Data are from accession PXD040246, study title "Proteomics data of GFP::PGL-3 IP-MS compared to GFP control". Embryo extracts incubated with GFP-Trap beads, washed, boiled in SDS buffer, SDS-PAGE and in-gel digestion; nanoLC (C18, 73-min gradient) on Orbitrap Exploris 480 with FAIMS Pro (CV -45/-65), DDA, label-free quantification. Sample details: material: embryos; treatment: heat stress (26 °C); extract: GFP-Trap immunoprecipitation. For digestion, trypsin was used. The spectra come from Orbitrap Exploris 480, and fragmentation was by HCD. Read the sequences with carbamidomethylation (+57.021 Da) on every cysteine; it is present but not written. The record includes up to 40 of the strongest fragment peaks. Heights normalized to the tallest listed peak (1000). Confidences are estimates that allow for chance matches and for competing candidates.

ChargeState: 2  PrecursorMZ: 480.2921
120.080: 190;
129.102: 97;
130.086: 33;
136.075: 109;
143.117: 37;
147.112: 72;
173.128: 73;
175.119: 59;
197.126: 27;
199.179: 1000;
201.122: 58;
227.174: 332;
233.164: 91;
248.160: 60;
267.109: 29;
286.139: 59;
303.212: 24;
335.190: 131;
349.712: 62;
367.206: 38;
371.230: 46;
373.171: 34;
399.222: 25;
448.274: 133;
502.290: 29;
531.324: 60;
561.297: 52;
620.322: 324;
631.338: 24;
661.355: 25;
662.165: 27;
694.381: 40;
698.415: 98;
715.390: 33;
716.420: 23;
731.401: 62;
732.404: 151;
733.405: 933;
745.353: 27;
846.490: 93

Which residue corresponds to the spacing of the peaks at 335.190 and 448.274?
Observed 113.084, residue mass 113.084, matched to leucine or isoleucine (L/I).

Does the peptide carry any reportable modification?
Modifications to report: none.

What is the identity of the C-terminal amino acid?
Lysine (K).

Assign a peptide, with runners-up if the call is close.
1. LIIGDISTK (99%)

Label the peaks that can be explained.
{"y(1)-H2O": 129.102, "y(1)-NH3": 130.086, "y(1)": 147.112, "int. IS-CO": 173.128, "a(2)": 199.179, "int. IS": 201.122, "b(2)": 227.174, "y(2)": 248.160, "int. IGD": 286.139, "y(3)": 335.190, "y(7)++": 367.206, "int. GDIS": 373.171, "int. IIGD": 399.222, "y(4)": 448.274, "y(6)": 620.322, "y(7)-H2O": 715.390, "y(7)": 733.405, "y(8)": 846.490}

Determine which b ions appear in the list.
b2.

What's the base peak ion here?
The peak at m/z 199.179 is assigned to a(2), which represents the first 2 residues (LI), charge 1+, minus CO.

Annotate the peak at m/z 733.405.
At m/z 733.405: y(7), corresponding to the last 7 residues (IGDISTK), charge 1+.

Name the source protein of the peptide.
26S proteasome non-ATPase regulatory subunit 5 (CELE_F35G12.12, Q20058), residues 67 to 75.